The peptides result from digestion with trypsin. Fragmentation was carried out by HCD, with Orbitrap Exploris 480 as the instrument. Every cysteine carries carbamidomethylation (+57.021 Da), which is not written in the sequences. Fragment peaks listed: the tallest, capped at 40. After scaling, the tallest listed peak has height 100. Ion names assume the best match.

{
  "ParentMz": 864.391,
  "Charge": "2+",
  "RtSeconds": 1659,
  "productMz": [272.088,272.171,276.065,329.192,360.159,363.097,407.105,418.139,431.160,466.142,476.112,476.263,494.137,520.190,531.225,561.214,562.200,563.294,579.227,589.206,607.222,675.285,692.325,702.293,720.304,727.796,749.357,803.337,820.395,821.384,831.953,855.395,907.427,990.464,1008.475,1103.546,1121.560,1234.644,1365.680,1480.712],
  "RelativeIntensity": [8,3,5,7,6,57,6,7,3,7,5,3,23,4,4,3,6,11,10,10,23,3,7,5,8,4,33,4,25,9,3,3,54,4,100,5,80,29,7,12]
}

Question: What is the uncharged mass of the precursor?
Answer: Taking the proton mass 1.00728 off the m/z and then multiplying by 2 gives 1726.767 Da.

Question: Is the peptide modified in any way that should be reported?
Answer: Modifications to report: none.

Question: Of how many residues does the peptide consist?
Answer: The peptide has 16 residues.

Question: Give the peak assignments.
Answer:
272.171: y2
329.192: y3
476.263: y4
563.294: y5
749.357: y7
820.395: y8
907.427: y9
1008.475: y10
1121.560: y11
1234.644: y12
1365.680: y13
1480.712: y14
363.097: b3
494.137: b4
607.222: b5
720.304: b6
990.464: y10-H2O
1103.546: y11-H2O
589.206: b5-H2O
702.293: b6-H2O
803.337: b7-H2O
466.142: a4
579.227: a5
276.065: int(CD)
360.159: int(DML)
407.105: int(CDM)
520.190: int(CDML)

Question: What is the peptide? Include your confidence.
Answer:
1. SCDMLLTSAGESFGPR (high, 99%)

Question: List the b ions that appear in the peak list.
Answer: b3, b4, b5 and b6.

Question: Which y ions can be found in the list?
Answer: y2, y3, y4, y5, y7, y8, y9, y10, y11, y12, y13 and y14.

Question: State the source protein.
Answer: Protein-glutamate methylesterase FrzG (frzG, P31758), residues 249 to 264; number of other genes with the same peptide: 2.